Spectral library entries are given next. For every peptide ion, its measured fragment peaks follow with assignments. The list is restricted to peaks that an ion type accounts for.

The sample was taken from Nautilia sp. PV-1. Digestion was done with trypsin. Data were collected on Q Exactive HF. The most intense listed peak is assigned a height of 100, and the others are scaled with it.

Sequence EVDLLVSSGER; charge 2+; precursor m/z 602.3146
102.055  2 "a1"
175.119  11 "y1"
187.071  1 "int. GE"
199.181  1 "int. LL-CO"
201.123  53 "a2"
211.107  17 "b2-H2O"
227.176  4 "int. LL"
229.118  16 "b2"
326.134  30 "b3-H2O"
328.187  4 "int. VDL"
342.202  7 "int. DLL"
344.144  21 "b3"
361.184  4 "y3"
429.235  4 "a4"
431.188  4 "y4-NH3"
439.217  17 "b4-H2O"
441.270  2 "int. VDLL"
448.214  10 "y4"
457.229  9 "b4"
517.239  1 "y5-H2O"
518.223  2 "y5-NH3"
535.246  62 "y5"
552.303  2 "b5-H2O"
570.312  2 "b5"
616.305  3 "y6-H2O"
634.314  100 "y6"
729.389  2 "y7-H2O"
747.398  64 "y7"
860.483  20 "y8"
957.499  1 "y9-H2O"
975.509  49 "y9"
Confidence in the match: almost certain, 99%

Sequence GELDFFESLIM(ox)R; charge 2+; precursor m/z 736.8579
120.081  67 "imm. F"
159.076  49 "a2"
175.119  22 "y1"
187.071  100 "b2"
201.124  15 "int. SL"
229.118  23 "int. LD"
300.154  19 "b3"
415.181  15 "b4"
571.354  50 "y5-CH4SO"
635.354  52 "y5"
700.396  54 "y6-CH4SO"
764.394  73 "y6"
847.469  89 "y7-CH4SO"
911.463  87 "y7"
994.532  70 "y8-CH4SO"
1058.531  48 "y8"
1109.554  22 "y9-CH4SO"
1110.563  24 "y9-CH4SO isotope"
1173.557  29 "y9"
Confidence in the match: almost certain, 99%

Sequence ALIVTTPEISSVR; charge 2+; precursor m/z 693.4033
157.133  19 "a2"
175.119  7 "y1"
185.128  51 "b2"
185.164  15 "int. IV-CO"
213.159  4 "int. IV"
298.212  51 "b3"
561.334  6 "y5"
787.430  100 "y7"
888.475  28 "y8"
989.524  85 "y9"
1088.594  58 "y10"
1201.672  7 "y11"
Confidence in the match: almost certain, 99%

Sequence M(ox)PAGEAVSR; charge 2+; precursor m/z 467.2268
158.093  4 "y1-NH3"
175.119  20 "y1"
181.097  25 "b2-CH4SO"
217.100  16 "a2"
245.096  19 "b2"
245.124  7 "y2-NH3"
252.134  17 "b3-CH4SO"
262.151  14 "y2"
316.133  14 "b3"
361.219  15 "y3"
393.709  35 "y8++"
432.256  44 "y4"
435.227  100 "precursor-CH4SO++"
458.222  13 "precursor-H2O++"
561.296  4 "y5"
618.320  73 "y6"
689.357  65 "y7"
786.409  35 "y8"
Confidence in the match: almost certain, 99%